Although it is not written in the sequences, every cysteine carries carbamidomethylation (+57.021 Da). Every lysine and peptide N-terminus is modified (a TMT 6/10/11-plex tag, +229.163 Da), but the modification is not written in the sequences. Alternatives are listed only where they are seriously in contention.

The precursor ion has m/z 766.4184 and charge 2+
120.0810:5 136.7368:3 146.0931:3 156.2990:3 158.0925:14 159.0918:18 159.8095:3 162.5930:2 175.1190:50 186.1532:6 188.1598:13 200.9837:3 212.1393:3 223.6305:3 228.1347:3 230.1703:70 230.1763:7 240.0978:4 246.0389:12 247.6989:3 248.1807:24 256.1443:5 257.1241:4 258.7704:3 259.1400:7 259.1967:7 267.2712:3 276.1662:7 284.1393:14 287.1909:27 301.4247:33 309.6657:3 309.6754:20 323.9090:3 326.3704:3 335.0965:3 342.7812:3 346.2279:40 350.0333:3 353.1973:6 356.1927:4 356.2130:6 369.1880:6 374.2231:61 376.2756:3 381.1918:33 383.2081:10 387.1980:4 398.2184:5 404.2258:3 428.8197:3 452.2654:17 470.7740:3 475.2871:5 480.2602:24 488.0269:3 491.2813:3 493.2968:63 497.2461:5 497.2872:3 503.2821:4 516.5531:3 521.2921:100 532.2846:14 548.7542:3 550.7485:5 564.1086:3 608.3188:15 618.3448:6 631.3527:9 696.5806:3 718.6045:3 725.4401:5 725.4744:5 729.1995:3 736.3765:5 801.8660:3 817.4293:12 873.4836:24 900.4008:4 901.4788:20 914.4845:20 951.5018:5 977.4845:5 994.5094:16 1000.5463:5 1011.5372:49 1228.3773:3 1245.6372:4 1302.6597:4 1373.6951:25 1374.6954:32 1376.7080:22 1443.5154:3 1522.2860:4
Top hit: GSFPPWVQQTR
Certainty: near certain, 99%
Not ruled out: none in contention
Mods: only the fixed ones | Elemental formula: C68[13C]4H107N18[15N]O18 | Monoisotopic mass: 1530.8146 Da | Explained intensity: 68% | Bond coverage: 10 of 10 | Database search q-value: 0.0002 | Precursor neutral mass: 1530.822 Da
Matched peaks:
521.2921 b_3
230.1703 intact tag
493.2968 a_3
374.2231 b_2
175.1190 y_1
1011.5372 y_8
346.2279 a_2
381.1918 internal PPW
287.1909 b_1
873.4836 a_6
480.2602 internal PPWV
901.4788 b_6
914.4845 y_7
159.0918 Imm-W
994.5094 y_8-NH3
608.3188 internal PPWVQ
532.2846 y_4
284.1393 internal PW
158.0925 y_1-NH3
817.4293 y_6
383.2081 internal PWV
631.3527 y_5
259.1967 a_1
276.1662 y_2
259.1400 y_2-NH3
618.3448 b_4
356.2130 b_2-H2O
1000.5463 b_7
120.0810 Imm-F
736.3765 internal PPWVQQ
256.1443 internal PW-CO
1245.6372 y_10
503.2821 b_3-H2O
356.1927 internal VQQ
257.1241 internal QQ
387.1980 y_3-NH3
404.2258 y_3
228.1347 internal VQ

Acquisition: The sample material stems from Mus musculus. The sample: run type: fraction series; material: hippocampus; time: 12 months of age; extract: RIPA-insoluble fraction (8 M urea, 2% SDS); tmt mix: wild type and N40K transgenic; fraction: 25. The sample was digested using trypsin. The peptide ions were fragmented by HCD; the mass spectrometer was Q Exactive HF.